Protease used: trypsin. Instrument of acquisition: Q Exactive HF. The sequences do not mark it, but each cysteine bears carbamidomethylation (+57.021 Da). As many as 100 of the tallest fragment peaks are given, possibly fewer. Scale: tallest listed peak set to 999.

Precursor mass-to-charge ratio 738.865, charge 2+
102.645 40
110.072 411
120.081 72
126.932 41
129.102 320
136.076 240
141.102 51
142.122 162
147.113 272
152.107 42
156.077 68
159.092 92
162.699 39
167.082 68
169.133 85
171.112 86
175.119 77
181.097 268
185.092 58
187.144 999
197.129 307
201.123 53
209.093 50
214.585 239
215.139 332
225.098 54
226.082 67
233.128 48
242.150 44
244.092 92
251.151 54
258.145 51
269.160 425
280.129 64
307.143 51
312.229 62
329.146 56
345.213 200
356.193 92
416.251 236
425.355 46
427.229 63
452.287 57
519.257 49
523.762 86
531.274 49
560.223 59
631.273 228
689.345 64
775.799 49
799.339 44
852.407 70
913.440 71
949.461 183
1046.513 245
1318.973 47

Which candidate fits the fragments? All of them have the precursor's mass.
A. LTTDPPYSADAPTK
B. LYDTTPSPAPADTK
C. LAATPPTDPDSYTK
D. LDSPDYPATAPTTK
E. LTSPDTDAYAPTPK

Answer: A (LTTDPPYSADAPTK).

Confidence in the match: 0.99
Assignments: 147.113 is y1, 345.213 is y3, 416.251 is y4, 531.274 is y5, 689.345 is y7, 852.407 is y8, 949.461 is y9, 1046.513 is y10, 523.762 is y10(2+), 215.139 is b2, 129.102 is y1-H2O, 197.129 is b2-H2O, 187.144 is a2, 631.273 is internal PPYSAD, 136.076 is immonium Y